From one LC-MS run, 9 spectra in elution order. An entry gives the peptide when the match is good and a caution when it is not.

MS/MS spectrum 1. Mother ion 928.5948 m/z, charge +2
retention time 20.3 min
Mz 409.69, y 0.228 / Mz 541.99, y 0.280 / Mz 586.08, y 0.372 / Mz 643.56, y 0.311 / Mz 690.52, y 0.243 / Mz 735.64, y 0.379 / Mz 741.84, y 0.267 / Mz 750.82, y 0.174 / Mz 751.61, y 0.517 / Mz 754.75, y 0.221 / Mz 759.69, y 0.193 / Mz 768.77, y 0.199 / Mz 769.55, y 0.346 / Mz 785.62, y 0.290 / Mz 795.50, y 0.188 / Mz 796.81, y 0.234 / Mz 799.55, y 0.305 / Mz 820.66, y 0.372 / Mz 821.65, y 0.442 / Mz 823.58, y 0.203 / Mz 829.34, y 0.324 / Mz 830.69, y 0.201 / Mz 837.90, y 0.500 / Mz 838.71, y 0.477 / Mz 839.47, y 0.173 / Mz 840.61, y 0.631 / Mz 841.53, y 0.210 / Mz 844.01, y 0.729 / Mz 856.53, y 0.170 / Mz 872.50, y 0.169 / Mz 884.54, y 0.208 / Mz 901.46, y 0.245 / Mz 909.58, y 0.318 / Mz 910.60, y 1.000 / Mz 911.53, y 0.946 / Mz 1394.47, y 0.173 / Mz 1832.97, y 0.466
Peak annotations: nothing assigned
Interpretation: unassigned

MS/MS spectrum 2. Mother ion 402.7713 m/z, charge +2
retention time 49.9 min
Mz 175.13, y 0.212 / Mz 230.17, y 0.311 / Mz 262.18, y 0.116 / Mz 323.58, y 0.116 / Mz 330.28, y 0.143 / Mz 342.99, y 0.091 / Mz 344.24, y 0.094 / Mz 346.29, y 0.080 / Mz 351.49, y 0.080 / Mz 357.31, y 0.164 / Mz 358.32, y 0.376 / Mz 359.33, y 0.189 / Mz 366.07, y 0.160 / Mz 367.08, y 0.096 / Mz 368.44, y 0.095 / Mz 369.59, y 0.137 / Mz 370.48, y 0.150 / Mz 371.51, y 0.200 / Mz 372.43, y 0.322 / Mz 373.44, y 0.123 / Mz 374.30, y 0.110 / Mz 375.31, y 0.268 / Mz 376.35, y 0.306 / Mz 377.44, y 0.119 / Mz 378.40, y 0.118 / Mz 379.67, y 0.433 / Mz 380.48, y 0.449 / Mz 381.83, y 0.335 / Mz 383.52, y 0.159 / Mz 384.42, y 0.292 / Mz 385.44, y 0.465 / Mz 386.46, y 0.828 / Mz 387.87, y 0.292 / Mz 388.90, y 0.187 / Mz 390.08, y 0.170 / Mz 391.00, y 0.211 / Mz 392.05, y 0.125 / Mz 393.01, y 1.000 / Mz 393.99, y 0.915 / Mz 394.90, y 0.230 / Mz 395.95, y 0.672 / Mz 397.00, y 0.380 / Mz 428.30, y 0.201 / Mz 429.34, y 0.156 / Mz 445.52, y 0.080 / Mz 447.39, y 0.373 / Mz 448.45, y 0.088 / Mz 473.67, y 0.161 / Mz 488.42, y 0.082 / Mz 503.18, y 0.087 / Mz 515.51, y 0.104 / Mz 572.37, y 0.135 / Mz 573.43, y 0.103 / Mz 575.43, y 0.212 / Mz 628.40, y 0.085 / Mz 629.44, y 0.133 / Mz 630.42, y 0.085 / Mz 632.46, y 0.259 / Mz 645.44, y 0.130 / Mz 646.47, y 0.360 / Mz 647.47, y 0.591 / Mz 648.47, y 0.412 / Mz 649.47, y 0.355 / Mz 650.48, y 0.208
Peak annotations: nothing assigned
Interpretation: none found

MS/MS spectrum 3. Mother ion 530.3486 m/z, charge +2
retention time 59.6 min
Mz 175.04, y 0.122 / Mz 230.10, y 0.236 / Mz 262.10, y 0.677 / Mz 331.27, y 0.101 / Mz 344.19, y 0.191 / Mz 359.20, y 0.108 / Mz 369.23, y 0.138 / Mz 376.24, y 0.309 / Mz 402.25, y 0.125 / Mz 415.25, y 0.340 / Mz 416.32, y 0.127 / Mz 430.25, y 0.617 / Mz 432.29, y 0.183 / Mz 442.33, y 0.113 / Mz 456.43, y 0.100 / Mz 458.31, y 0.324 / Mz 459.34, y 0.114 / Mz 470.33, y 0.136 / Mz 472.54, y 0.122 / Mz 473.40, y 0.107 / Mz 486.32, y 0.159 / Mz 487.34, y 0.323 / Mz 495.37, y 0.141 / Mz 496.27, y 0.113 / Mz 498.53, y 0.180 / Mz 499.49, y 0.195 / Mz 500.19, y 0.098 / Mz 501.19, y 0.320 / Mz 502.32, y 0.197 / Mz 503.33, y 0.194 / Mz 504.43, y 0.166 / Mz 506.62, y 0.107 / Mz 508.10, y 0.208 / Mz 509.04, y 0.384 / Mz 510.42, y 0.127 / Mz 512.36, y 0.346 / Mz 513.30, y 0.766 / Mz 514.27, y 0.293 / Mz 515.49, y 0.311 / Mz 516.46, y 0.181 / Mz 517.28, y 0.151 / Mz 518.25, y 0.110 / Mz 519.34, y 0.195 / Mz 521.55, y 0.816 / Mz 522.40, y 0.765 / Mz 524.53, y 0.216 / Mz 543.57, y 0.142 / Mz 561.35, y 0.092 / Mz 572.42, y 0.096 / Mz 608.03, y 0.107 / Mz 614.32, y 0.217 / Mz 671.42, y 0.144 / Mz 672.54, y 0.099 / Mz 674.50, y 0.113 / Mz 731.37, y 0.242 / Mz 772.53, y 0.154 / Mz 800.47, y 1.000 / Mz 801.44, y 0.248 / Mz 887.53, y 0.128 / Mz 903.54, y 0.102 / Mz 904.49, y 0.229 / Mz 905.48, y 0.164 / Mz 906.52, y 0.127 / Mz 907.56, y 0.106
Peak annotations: nothing assigned
Interpretation: no confident match

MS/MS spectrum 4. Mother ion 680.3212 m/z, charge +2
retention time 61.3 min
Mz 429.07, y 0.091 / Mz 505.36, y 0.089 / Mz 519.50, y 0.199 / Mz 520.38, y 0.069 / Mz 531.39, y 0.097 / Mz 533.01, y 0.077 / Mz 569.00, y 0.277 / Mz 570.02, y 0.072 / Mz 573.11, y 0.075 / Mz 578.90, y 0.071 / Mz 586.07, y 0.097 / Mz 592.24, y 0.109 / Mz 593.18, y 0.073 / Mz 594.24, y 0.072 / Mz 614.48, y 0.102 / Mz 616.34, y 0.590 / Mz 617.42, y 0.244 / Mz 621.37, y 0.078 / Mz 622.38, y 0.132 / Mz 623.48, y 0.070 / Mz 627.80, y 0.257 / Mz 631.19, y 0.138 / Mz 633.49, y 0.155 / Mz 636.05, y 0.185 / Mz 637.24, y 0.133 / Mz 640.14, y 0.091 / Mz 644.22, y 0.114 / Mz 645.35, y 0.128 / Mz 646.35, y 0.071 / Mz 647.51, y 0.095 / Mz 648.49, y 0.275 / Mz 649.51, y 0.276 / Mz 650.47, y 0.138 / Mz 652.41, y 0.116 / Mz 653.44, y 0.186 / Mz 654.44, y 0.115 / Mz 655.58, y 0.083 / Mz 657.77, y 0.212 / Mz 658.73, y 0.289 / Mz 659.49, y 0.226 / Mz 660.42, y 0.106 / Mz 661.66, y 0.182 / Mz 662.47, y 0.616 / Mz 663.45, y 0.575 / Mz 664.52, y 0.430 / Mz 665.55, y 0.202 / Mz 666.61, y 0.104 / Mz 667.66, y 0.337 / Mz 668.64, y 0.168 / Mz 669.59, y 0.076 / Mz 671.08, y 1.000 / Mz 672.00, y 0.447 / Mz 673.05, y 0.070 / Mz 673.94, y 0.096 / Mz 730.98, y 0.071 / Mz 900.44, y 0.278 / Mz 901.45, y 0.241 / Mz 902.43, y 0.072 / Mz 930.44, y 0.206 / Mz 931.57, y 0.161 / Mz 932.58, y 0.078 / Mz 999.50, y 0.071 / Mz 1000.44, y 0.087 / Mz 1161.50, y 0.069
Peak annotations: nothing assigned
Interpretation: unidentified

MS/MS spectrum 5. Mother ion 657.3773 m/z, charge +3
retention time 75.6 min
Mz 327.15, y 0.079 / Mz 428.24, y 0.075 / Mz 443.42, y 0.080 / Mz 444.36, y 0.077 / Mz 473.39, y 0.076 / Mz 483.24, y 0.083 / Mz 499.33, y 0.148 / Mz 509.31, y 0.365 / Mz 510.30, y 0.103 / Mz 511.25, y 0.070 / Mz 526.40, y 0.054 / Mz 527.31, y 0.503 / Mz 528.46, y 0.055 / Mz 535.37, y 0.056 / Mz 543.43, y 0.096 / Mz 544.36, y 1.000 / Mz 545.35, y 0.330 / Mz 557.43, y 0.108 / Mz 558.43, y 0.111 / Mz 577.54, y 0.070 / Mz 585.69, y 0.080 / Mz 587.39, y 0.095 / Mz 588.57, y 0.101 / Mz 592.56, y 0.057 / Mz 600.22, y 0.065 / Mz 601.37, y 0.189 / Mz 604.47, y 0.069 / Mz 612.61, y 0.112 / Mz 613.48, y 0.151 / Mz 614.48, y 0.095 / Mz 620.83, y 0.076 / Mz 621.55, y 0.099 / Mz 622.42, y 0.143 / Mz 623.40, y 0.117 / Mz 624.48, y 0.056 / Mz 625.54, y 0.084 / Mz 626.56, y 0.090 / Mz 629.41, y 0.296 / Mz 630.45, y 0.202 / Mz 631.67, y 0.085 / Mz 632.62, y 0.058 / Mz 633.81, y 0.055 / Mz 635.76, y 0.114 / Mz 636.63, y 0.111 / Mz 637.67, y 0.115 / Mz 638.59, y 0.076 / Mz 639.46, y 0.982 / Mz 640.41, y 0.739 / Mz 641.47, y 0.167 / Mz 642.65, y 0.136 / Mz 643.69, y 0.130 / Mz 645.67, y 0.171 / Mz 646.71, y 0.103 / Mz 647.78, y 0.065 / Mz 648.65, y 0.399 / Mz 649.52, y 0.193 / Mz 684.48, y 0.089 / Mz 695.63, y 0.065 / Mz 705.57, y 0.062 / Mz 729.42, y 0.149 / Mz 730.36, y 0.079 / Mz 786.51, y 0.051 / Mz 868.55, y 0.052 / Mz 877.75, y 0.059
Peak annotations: nothing assigned
Interpretation: no peptide assigned

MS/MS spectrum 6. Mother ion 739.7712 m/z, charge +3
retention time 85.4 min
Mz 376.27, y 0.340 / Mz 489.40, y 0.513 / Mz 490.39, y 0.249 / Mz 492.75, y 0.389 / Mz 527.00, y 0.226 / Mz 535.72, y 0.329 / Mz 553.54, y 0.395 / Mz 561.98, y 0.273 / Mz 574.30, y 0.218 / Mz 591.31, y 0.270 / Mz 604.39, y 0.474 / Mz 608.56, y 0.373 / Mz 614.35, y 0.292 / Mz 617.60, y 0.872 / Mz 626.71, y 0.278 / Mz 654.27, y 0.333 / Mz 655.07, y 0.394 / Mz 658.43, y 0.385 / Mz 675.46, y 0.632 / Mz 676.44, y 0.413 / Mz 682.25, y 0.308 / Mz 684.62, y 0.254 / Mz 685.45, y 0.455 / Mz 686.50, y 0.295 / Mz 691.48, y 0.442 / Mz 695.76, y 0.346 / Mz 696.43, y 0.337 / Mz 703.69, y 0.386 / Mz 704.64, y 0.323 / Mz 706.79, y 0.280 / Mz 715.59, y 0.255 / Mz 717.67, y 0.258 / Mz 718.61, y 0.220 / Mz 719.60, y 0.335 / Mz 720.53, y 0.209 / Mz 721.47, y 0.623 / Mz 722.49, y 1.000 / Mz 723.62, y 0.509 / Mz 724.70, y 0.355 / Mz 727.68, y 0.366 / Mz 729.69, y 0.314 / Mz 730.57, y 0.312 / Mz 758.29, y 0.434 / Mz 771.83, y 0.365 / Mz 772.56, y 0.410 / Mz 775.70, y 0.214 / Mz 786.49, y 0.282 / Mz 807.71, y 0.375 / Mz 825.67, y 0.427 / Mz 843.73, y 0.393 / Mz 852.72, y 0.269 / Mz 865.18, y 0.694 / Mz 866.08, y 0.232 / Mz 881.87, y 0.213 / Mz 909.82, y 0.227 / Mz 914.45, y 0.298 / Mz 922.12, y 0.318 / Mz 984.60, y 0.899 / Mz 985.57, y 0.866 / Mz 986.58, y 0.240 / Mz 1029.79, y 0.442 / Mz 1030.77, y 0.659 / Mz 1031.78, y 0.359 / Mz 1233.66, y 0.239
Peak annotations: nothing assigned
Interpretation: no reliable match

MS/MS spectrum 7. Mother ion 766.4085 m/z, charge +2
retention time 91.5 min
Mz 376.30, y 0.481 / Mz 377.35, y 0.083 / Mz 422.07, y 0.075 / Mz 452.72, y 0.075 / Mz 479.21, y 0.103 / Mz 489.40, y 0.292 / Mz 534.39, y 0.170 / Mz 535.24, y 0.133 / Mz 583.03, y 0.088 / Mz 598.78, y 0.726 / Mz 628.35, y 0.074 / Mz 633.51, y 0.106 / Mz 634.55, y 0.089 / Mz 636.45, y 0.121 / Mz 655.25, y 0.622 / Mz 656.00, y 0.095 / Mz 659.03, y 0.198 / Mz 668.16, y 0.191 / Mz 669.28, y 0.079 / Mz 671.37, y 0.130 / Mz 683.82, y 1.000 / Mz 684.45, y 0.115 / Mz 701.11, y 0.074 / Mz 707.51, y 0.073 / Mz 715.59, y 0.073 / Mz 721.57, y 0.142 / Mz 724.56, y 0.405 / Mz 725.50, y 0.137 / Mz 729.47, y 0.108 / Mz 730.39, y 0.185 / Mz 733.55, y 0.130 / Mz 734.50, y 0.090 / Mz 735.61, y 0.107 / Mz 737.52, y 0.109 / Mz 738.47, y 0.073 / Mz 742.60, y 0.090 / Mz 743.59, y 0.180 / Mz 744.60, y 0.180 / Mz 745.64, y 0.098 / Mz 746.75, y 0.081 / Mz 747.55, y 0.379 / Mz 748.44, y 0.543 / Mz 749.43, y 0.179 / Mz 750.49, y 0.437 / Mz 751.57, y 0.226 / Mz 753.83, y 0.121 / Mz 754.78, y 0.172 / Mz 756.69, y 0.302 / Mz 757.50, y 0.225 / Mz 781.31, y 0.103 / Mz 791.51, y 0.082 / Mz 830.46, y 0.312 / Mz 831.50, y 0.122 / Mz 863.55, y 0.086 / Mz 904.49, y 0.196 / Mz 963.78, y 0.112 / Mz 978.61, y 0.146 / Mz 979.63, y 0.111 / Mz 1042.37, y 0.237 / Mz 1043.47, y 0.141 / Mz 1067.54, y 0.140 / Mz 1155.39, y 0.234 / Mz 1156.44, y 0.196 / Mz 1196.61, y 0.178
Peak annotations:
y1 376.30
y7 1155.39
b4 748.44
b4-H2O 730.39
b6-H2O 978.61
b4+i 749.43
b6-H2O+i 979.63
Interpretation: [TMT6plex]-M[Oxidation]SRQFTC[Carbamidomethyl]K[TMT6plex], 35%; else another sequence or form, 65%

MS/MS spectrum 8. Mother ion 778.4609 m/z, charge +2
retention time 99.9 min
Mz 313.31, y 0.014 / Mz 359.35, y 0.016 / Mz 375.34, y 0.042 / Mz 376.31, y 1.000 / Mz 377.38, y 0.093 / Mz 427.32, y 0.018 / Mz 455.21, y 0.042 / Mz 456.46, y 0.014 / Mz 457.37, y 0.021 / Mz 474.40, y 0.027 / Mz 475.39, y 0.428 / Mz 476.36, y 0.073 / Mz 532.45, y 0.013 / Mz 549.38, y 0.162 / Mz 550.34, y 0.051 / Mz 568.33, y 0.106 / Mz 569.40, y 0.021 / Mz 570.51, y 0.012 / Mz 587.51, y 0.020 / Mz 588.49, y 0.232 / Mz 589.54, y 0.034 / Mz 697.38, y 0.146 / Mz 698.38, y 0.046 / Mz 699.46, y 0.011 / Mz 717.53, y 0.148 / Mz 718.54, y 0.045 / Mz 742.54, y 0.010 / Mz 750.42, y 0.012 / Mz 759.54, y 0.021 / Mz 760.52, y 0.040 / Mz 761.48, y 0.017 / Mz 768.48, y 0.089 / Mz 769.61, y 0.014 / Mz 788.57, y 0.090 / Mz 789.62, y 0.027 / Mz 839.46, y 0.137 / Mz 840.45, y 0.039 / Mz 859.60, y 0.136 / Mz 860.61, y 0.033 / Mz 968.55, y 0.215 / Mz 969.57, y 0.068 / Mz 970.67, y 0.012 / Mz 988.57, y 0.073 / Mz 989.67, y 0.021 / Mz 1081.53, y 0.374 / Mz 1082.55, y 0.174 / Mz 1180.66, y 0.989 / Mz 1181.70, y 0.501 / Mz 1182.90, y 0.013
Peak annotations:
y1 376.31
y2 475.39
b5 1081.53
b6 1180.66
y2-H2O 457.37
y3-H2O 588.49
b2-NH3 or y4-H2O 717.53
y1+i 377.38
y2+i 476.36
y3-H2O+i 589.54
b5+i 1082.55
b6+i 1181.70
Interpretation: [TMT6plex]-K[TMT6plex]M[Oxidation]SEMVK[TMT6plex], 20%; else [TMT6plex]-K[TMT6plex]MSEM[Oxidation]VK[TMT6plex], 10%; else another sequence or form, 70%

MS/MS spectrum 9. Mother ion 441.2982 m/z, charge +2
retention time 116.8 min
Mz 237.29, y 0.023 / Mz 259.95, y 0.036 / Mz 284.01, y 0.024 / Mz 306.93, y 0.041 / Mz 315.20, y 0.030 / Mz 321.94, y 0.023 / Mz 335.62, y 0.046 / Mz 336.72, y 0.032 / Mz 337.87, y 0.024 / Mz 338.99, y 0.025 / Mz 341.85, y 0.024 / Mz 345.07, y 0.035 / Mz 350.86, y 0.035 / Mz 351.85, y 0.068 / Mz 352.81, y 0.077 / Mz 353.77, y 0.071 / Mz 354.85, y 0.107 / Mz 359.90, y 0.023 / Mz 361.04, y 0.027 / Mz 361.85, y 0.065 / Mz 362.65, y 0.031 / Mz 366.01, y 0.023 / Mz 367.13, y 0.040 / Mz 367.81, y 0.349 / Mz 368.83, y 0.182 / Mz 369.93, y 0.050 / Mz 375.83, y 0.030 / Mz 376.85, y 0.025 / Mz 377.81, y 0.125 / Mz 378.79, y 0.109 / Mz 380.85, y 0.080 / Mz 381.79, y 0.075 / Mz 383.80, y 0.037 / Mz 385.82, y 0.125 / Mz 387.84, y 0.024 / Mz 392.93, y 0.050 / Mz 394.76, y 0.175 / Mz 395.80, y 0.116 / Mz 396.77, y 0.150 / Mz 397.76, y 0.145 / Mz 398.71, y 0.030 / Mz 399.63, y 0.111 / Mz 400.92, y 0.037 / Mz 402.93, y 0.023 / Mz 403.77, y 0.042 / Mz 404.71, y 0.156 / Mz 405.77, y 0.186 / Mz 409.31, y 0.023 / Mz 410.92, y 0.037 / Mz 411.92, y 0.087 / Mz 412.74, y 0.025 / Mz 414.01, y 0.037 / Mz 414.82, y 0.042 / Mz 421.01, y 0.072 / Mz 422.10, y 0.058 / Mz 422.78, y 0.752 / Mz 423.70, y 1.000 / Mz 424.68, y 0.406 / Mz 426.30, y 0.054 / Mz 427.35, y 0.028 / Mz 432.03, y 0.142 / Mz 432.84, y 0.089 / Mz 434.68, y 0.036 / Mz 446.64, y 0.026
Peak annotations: nothing assigned
Interpretation: no peptide assigned

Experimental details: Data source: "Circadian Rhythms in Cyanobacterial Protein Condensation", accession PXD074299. The biological material was derived from Synechococcus elongatus PCC 7942 = FACHB-805. Sample conditions: strain: PCC 7942; time: dawn; extract: soluble supernatant fraction. Digest: trypsin. Fragmentation was carried out by CID, with Orbitrap Fusion Lumos as the instrument. The fragment scans are low resolution (about ±0.5 m/z).